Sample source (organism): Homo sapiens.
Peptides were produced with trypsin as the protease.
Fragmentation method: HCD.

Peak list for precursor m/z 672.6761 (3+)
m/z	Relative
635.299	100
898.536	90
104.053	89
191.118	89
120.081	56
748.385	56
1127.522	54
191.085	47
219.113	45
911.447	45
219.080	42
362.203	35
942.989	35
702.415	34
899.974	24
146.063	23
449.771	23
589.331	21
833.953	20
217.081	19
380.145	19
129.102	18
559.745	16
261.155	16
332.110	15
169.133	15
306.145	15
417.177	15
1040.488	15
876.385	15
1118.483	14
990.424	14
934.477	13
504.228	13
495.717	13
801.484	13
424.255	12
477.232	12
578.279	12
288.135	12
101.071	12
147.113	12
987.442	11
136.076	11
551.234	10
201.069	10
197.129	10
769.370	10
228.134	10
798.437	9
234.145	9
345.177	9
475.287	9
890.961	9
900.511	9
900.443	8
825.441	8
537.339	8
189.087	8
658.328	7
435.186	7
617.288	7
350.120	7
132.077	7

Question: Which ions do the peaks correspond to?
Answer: 101.071 imm. Q; 104.053 imm. M; 129.102 y1-H2O; 147.113 y1; 169.133 int PV-CO; 191.085 a2; 197.129 int PV; 201.069 b2-H2O; 219.080 b2; 228.134 int LN; 261.155 y2; 332.110 b3-H2O; 345.177 y3-NH3; 350.120 b3; 362.203 y3; 424.255 int PVLN; 449.771 y8(2+); 475.287 y4; 495.717 b9(2+); 537.339 int PVLNI; 551.234 b10-NH3(2+); 559.745 b10(2+); 589.331 y5; 702.415 y6; 798.437 y14(2+); 801.484 y7; 825.441 y15-NH3(2+); 833.953 y15(2+); 876.385 b8; 890.961 y16-NH3(2+); 898.536 y8; 934.477 y17-NH3(2+); 942.989 y17(2+); 990.424 b9; 1118.483 b10

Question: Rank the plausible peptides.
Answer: MSMANRGQNQPVLNITNK (very strong)

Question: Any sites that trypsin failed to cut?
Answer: Cleavage did not occur after R6; the total is 1.